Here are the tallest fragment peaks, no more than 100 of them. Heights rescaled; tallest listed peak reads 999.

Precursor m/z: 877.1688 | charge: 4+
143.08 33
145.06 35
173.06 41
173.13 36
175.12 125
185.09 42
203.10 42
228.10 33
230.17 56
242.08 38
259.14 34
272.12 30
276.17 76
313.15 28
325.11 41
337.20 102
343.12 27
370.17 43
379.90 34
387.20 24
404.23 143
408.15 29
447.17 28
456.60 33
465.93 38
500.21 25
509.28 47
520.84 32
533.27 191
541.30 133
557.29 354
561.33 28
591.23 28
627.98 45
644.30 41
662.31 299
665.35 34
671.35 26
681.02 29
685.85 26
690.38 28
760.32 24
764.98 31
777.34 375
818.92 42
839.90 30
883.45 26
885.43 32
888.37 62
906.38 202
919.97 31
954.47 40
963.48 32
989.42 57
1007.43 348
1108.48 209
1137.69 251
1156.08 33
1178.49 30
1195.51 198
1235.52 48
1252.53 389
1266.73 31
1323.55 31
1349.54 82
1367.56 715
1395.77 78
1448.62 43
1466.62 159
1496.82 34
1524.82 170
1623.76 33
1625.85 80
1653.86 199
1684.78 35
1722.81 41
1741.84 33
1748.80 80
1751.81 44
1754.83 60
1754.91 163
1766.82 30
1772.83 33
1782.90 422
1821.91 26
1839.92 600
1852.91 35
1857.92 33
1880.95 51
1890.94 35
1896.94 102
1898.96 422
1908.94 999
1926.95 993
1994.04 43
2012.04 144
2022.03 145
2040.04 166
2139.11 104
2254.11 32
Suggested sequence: [+304.2071]-K[+304.2071]REDEEEEEGSIVN[+0.9840]GSTTEDEEQTR
Confidence: confident, 99%
Modified residues: a TMTpro tag on the N-terminus, a TMTpro tag on K1 and deamidation on N14
Monoisotopic mass: 3504.6473 Da
Mass error: -0.3 ppm
Explained intensity: 79%
Backbone bonds with an ion: 21 of 24
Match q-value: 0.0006
Taxon: Mus musculus
Fragment matches: 145.06 (internal GS), 173.06 (internal N[+0.9840]G), 175.12 (y1), 185.09 (internal TT-H2O), 203.10 (internal TT), 259.14 (y2-NH3), 272.12 (internal VN[+0.9840]G), 276.17 (y2), 379.90 (b4+++), 387.20 (y3-NH3), 404.23 (y3), 447.17 (internal TTED), 465.93 (b6+++), 533.27 (y4), 644.30 (y5-H2O), 662.31 (y5), 777.34 (y6), 818.92 (b8-NH3++), 888.37 (y7-H2O), 906.38 (y7), 989.42 (y8-H2O), 1007.43 (y8), 1108.48 (y9), 1137.69 (b4), 1156.08 (b15++), 1178.49 (y10-NH3), 1195.51 (y10), 1252.53 (y11), 1266.73 (b5), 1349.54 (y12-H2O), 1367.56 (y12), 1395.77 (b6), 1448.62 (y13-H2O), 1466.62 (y13), 1496.82 (a7), 1524.82 (b7), 1625.85 (a8), 1653.86 (b8), 1754.91 (a9), 1782.90 (b9), 1821.91 (b10-H2O), 1839.92 (b10), 1898.96 (a11), 1908.94 (b11-H2O), 1926.95 (b11), 2012.04 (a12), 2022.03 (b12-H2O), 2040.04 (b12), 2139.11 (b13)

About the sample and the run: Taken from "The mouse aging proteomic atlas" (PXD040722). The sample derives from Mus musculus. Sample details: strain: C57BL/6J; genotype: wild type; mixed in run: ages 6, 15, 24 and 30 months. Proteins were proteolysed with trypsin. Acquisition was done on Orbitrap Fusion Lumos.